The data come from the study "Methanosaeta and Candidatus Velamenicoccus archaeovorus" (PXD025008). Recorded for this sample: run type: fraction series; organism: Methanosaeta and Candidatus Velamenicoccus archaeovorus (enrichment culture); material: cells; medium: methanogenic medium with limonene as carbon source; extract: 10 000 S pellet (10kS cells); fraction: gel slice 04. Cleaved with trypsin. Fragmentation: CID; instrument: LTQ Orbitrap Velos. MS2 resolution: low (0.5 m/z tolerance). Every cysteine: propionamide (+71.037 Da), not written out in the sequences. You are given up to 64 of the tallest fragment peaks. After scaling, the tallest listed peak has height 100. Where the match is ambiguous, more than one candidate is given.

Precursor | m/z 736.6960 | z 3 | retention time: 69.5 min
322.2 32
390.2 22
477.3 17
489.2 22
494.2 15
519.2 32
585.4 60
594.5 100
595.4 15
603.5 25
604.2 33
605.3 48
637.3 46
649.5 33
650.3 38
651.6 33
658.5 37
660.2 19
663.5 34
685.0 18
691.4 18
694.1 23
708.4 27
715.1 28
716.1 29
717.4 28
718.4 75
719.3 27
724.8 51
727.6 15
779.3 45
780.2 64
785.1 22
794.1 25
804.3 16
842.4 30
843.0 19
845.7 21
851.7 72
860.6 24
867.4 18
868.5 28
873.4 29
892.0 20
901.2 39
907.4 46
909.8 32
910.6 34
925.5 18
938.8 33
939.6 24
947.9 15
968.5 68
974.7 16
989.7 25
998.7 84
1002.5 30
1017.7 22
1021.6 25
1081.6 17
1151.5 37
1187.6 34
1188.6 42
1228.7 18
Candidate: VLEIDRFEWLQEMESQR
Probability: 99%
Modified residues: none
Theoretical neutral mass: 2207.0681 Da
Error: -0.9 ppm
Explained intensity: 30%
Backbone bonds with an ion: 11 of 16
Precursor neutral mass: 2207.066 Da
Peak labels: y(3) at 390.2, y(4) at 519.2, y(13)^3+ at 585.4, y(9)^2+ at 604.2, y(5) at 650.3, b(6)-H2O at 708.4, y(6) at 779.3, b(12)^2+ at 780.2, b(13)^2+ at 845.7, b(7) at 873.4, y(7) at 907.4, b(14)^2+ at 909.8, y(15)^2+ at 998.7, b(8) at 1002.5, b(16)^2+ at 1017.7, b(9) at 1188.6